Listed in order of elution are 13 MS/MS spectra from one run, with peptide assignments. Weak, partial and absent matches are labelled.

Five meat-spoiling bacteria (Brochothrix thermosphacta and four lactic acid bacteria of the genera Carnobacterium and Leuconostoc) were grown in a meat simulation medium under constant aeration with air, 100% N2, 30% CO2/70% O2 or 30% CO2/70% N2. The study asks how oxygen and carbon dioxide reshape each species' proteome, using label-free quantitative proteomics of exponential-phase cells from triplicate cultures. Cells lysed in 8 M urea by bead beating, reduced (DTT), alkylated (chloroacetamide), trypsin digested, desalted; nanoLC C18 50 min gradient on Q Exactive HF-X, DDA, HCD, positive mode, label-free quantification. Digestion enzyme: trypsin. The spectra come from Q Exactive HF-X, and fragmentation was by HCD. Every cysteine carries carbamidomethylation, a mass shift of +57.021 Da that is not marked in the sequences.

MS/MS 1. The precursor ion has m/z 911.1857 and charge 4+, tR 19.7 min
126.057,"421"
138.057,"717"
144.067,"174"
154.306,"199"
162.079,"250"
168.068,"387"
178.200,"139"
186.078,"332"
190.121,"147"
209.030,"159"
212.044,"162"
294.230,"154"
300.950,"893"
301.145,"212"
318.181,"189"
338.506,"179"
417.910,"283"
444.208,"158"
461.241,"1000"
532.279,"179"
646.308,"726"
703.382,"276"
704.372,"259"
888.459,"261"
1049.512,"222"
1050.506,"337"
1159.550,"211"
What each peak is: none made
Candidate sequences: none found
Neutral mass: 3640.714 Da

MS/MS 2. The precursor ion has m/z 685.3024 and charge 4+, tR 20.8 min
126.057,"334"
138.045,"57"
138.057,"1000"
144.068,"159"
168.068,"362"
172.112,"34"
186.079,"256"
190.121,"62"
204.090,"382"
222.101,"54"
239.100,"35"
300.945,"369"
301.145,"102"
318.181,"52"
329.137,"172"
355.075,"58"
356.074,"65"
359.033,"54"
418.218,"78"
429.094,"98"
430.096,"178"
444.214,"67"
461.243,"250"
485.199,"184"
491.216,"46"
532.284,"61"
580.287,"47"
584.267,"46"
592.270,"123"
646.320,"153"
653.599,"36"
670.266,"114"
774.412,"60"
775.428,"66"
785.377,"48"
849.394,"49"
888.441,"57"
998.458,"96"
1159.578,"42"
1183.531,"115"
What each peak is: none made
Candidate sequences: unassigned
Neutral mass: 2737.180 Da

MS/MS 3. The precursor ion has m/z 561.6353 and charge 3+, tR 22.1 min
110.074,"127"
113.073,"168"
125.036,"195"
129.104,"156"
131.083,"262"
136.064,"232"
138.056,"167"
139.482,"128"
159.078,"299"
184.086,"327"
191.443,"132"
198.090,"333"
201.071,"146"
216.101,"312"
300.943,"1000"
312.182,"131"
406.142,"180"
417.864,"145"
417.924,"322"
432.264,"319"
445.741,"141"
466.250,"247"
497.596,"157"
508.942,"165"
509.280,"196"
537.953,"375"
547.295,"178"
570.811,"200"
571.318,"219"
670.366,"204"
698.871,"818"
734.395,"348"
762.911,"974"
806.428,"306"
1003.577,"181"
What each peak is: none made
Candidate sequences: no reliable match
Neutral mass: 1681.884 Da

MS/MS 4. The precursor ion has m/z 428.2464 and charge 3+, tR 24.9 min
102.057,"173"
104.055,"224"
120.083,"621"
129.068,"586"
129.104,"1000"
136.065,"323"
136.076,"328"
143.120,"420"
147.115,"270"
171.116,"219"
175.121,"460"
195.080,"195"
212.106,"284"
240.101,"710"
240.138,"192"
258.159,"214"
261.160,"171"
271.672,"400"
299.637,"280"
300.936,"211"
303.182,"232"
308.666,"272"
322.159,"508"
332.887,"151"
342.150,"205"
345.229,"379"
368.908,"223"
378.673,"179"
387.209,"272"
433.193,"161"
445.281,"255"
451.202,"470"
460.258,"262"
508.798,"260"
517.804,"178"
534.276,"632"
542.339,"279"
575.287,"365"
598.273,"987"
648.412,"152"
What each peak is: none made
Candidate sequences: not identified
Neutral mass: 1281.717 Da

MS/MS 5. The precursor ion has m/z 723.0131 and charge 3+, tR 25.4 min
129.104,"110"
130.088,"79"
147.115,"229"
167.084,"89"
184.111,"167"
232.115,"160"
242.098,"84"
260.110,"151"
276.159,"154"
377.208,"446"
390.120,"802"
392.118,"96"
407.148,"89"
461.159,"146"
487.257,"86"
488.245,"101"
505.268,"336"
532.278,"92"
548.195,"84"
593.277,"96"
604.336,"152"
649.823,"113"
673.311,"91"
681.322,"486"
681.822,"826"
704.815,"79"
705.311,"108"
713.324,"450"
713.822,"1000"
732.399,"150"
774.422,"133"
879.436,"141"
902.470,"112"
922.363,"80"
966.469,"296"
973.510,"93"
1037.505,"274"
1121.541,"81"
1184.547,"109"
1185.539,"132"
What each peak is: none made
Candidate sequences: unknown
Neutral mass: 2166.017 Da

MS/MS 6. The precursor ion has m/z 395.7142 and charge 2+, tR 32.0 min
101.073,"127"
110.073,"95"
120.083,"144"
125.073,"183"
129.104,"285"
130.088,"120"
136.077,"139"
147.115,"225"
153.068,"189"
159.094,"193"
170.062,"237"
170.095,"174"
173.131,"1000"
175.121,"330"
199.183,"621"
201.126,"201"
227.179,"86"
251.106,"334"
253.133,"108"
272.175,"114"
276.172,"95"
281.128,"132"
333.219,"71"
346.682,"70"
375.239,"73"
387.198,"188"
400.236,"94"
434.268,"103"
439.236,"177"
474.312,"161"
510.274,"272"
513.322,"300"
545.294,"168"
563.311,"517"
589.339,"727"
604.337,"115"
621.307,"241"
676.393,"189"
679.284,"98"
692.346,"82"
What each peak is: none made
Candidate sequences: unknown
Neutral mass: 789.414 Da

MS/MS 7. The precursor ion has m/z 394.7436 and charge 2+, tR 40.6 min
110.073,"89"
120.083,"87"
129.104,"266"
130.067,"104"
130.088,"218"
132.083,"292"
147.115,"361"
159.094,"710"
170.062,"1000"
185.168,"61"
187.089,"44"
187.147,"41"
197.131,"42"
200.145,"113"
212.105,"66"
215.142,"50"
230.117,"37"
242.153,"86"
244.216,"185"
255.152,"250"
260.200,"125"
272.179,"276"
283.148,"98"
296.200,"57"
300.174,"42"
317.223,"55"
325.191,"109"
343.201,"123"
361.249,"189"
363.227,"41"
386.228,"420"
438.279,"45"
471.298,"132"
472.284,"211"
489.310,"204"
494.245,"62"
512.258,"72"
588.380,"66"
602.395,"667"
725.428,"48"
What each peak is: none made
Candidate sequences: no confident match
Neutral mass: 787.473 Da

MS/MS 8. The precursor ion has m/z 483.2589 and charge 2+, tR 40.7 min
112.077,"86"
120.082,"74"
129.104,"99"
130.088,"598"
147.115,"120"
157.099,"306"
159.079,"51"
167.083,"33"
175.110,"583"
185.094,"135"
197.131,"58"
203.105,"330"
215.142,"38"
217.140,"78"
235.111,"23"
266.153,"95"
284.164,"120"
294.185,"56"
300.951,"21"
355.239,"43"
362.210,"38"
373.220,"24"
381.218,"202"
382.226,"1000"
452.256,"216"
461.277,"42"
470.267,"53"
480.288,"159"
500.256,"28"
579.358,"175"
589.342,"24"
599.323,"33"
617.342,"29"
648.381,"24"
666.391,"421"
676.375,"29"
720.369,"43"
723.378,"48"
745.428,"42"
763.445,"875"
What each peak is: 147.115 [y1], 362.210 [y3], 461.277 [y4], 723.378 [y6], 129.104 [y1-H2O], 130.088 [y1-NH3], 215.142 [a2], 120.082 [Imm-F]
Candidate sequences:
- EIDFVNTK 0.50
Neutral mass: 964.503 Da

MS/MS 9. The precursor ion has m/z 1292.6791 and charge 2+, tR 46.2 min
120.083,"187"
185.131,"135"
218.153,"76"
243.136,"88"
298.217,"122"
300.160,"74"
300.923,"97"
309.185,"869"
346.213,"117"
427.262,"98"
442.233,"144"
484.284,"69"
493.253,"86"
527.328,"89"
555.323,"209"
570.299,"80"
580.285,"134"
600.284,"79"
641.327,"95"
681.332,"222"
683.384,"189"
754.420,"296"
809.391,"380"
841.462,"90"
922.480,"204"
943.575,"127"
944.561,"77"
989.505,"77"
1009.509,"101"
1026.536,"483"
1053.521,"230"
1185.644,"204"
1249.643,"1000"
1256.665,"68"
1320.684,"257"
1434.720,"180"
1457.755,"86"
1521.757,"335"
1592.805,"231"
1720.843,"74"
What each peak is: none made
Candidate sequences: unassigned
Neutral mass: 2583.344 Da

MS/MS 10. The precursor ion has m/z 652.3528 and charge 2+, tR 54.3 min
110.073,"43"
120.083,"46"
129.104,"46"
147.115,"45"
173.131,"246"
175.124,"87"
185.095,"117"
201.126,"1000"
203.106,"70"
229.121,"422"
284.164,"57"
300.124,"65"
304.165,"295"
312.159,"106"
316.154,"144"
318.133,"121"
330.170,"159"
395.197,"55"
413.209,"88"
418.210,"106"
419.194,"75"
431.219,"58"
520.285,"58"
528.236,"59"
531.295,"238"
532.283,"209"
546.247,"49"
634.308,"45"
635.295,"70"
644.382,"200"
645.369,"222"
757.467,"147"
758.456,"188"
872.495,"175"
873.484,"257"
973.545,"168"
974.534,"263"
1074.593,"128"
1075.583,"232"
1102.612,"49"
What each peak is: none made
Candidate sequences: unidentified
Neutral mass: 1302.691 Da

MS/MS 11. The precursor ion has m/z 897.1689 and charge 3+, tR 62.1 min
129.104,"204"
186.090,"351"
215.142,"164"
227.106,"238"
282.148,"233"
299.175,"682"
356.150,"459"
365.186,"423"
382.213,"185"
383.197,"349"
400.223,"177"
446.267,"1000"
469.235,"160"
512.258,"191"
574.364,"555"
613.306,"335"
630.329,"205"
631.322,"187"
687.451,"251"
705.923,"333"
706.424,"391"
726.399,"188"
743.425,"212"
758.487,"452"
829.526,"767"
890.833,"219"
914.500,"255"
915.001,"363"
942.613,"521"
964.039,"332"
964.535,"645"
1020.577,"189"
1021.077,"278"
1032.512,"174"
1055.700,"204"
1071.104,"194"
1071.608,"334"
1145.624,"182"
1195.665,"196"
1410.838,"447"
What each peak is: none made
Candidate sequences: none found
Neutral mass: 2688.485 Da

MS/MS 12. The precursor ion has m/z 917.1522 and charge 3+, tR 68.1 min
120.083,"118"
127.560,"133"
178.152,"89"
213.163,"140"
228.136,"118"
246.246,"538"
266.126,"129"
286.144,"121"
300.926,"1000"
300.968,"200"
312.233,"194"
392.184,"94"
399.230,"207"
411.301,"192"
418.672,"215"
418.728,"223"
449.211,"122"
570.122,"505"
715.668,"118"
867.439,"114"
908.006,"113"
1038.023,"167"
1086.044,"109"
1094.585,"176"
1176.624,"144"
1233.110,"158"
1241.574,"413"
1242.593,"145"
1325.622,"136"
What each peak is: none made
Candidate sequences: no reliable match
Neutral mass: 2748.435 Da

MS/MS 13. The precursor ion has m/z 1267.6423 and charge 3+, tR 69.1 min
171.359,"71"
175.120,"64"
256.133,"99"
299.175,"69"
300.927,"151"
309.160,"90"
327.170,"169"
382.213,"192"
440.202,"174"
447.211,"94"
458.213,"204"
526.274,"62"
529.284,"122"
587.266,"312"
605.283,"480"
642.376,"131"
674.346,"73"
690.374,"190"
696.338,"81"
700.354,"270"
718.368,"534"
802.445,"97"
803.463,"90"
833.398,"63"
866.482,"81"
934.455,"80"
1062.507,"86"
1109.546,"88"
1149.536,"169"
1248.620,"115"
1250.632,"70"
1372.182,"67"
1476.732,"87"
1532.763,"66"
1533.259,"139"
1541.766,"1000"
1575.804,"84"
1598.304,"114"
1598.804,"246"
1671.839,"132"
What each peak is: none made
Candidate sequences: none found
Neutral mass: 3799.905 Da